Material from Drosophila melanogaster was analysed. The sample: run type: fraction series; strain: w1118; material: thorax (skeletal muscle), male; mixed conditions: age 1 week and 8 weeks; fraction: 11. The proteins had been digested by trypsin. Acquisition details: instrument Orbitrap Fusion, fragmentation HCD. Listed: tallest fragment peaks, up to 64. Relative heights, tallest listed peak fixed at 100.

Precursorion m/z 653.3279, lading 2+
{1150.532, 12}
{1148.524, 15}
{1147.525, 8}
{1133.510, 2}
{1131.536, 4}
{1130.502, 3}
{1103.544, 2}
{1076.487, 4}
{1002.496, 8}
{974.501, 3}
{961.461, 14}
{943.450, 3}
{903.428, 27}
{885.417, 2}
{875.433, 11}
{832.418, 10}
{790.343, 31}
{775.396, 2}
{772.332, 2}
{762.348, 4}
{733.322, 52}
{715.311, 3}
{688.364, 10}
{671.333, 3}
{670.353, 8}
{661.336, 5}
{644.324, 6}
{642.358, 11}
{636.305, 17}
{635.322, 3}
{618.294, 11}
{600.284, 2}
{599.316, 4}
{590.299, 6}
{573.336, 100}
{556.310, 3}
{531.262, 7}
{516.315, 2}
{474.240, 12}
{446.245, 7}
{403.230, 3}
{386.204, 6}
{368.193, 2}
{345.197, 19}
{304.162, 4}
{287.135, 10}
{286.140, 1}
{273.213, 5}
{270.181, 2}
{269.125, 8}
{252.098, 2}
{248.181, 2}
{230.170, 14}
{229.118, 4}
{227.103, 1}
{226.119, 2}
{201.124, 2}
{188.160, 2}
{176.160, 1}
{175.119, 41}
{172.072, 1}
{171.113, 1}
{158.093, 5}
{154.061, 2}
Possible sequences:
1) [+229.1629]-DENDSLVER - moderate
2) [+229.1629]-DENDLSVER - very weak
Neutral mass: 1304.641 Da
Fragment assignments (first sequence):
- y(1), 175.119
- b(5), 790.343
- b(6), 903.428
- b(1), 345.197
- y(8), 961.461
- cleaved tag, 230.170
- b(2), 474.240
- a(6), 875.433
- y(7), 832.418
- y(2)-NH3, 287.135
- b(7), 1002.496
- a(2), 446.245
- p-H2O(2+), 644.324
- y(3)-NH3, 386.204
- y(1)-NH3, 158.093
- y(2), 304.162
- a(5), 762.348
- b(8), 1131.536
- a(7), 974.501
- y(3), 403.230
- y(8)-H2O, 943.450
- b(5)-H2O, 772.332
- y(4), 516.315
- a(8), 1103.544
- b(6)-H2O, 885.417